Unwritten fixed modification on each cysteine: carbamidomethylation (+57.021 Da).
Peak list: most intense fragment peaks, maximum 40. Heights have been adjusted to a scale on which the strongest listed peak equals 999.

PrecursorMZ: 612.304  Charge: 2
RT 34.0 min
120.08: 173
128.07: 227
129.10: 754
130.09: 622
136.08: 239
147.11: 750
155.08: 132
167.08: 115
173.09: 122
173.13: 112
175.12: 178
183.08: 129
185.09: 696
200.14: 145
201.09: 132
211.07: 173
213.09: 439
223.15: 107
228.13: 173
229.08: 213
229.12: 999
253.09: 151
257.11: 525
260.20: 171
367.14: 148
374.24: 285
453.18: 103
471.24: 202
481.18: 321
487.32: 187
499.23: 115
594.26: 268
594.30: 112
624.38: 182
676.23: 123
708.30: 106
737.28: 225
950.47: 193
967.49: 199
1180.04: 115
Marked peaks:
mz,ion
147.11,y1
260.20,y2
374.24,y3
487.32,y4
624.38,y5
967.49,y8
128.07,b1
257.11,b2
737.28,b6
129.10,y1-H2O
130.09,y1-NH3
950.47,y8-NH3
229.12,a2
200.14,int(IN-CO)
228.13,int(IN)
253.09,int(DH)
367.14,int(NDH)
481.18,int(NNDH)
Likeliest peptide: [Delta:H(2)C(2)]-TENNDHINLK (confidence 0.90)
Modifications: an acetaldehyde adduct on the N-terminus
Intensity explained: 60%
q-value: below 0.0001
Species: Homo sapiens

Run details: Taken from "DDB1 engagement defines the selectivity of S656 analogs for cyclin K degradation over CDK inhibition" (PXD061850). The sample analysed here came from Homo sapiens. The study characterises S656, a molecular glue degrader that drives CRL4-dependent degradation of cyclin K, found in a phenotypic screen of primary acute myeloid leukemia specimens. Whole-proteome mass spectrometry compared OCI-AML5 cells treated for 5 hours with 8 µM S656 or DMSO vehicle in biological triplicate. Conditions of this sample: strain: OCI-AML5; material: cells. Digestion of the proteins employed trypsin. Precursors were fragmented using HCD; instrument: Q Exactive HF.